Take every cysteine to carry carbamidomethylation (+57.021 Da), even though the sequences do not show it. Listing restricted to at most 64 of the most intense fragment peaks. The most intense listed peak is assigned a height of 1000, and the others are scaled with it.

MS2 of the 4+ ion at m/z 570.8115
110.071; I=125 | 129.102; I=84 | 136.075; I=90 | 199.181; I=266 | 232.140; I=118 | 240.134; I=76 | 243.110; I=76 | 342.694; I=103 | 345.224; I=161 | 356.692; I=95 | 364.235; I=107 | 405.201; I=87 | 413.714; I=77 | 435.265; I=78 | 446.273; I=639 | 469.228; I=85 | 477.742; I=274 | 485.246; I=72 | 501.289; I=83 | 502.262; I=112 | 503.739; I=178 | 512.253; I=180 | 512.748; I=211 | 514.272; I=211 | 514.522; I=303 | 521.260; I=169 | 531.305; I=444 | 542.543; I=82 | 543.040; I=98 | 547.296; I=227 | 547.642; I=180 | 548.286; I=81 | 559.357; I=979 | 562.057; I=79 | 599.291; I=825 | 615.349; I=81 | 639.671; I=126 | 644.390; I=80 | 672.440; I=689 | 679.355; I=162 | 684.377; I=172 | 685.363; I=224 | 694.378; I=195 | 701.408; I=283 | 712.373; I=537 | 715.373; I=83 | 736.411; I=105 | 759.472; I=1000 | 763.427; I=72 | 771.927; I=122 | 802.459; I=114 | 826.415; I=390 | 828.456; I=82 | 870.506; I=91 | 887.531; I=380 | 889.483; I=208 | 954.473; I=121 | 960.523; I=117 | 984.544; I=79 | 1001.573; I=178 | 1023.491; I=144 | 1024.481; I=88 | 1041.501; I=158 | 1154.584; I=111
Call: LLHTQYHAVEKASTGLGIRW (confidence 90%)
Calculated monoisotopic mass: 2279.2175 Da; Mass error: -0.3 ppm; Explained intensity: 22%; Backbone bonds with an ion: 10 of 19; From protein: Cytosolic iron-sulfur assembly component 3 (CIAO3, Q9H6Q4); Location: 457-476; Protein's organism: Homo sapiens; Precursor neutral mass: 2279.217 Da; Stretches of unproven order: T4-H7, A8-K11, G17-W20
Ion assignments:
imm(H): 110.071
imm(Y): 136.075
a_2: 199.181
y_6-NH3^2+: 342.694
b_3: 364.235
y_4-NH3: 514.272
y_4: 531.305
y_19^4+: 542.543
y_17^3+: 639.671
y_5: 644.390
y_6-NH3: 684.377
y_18^3+: 685.363
y_13^2+: 694.378
y_6: 701.408
y_7: 802.459
y_8: 889.483
y_9: 960.523
Probably co-isolated: AREAGNINQSLLTLGR (3+), giving y_2 232.140, y_3 345.224, y_4 446.273, b_5 485.246, y_5 559.357, b_6 599.291, y_6 672.440, b_7 712.373, y_7 759.472, b_8 826.415, y_8 887.531, b_9 954.473, y_9 1001.573, b_10 1041.501

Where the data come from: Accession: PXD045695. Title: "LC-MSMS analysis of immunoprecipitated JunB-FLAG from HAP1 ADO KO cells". The analysed material came from Homo sapiens. Conditions of this sample: strain: HAP1; material: cells; genotype: ADO knockout, transfected with JUNB-FLAG plasmid; health: chronic myelogenous leukemia derived cell line; treatment: non-targeting control siRNA; dose: 25 nM siRNA; medium: IMDM; extract: JUNB-FLAG immunoprecipitation (Flag-Trap), Arg-C digest. The spectra come from Orbitrap Eclipse, and fragmentation was by HCD.